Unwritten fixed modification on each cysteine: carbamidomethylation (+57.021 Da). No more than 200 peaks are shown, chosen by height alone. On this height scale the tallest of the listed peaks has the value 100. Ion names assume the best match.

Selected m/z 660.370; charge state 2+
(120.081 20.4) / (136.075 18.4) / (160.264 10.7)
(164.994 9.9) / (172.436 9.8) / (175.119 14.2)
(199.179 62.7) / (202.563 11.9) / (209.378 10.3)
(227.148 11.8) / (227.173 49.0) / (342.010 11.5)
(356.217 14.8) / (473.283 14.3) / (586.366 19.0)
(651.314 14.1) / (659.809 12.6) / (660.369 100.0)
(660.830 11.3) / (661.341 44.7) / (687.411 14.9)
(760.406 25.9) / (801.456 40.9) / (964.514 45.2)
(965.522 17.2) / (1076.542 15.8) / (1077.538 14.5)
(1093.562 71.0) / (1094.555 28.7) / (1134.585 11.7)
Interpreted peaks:
  175.119 y1+ +R
  473.283 y4+ +INA
  586.366 y5+ +I
  687.411 y6+ +T
  801.456 y7+ +N
  964.514 y8+ +Y
  1093.562 y9+ +E
  227.173 b2+ +IL
  356.217 b3+ +E
  1076.542 y9-NH3+
  199.179 a2+
  660.369 parent++
  136.075 immonium Y
  965.522 y8+ isotope
  1077.538 y9-NH3+ isotope
Potential peptides: {"ILEYNTIINAR": 0.99}
Elemental formula: C59H98N16O18 | Monoisotopic mass: 1318.7245 Da | Backbone bonds with an ion: 7 of 10 | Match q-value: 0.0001 | Taxon: Caenorhabditis elegans | Neutral mass: 1318.725 Da | Residues whose order the peaks leave open: I8-A10

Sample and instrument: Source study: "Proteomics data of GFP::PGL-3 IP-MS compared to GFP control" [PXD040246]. Source organism: Caenorhabditis elegans. Proteins were cut into peptides with trypsin. Acquisition details: instrument Orbitrap Exploris 480, fragmentation HCD.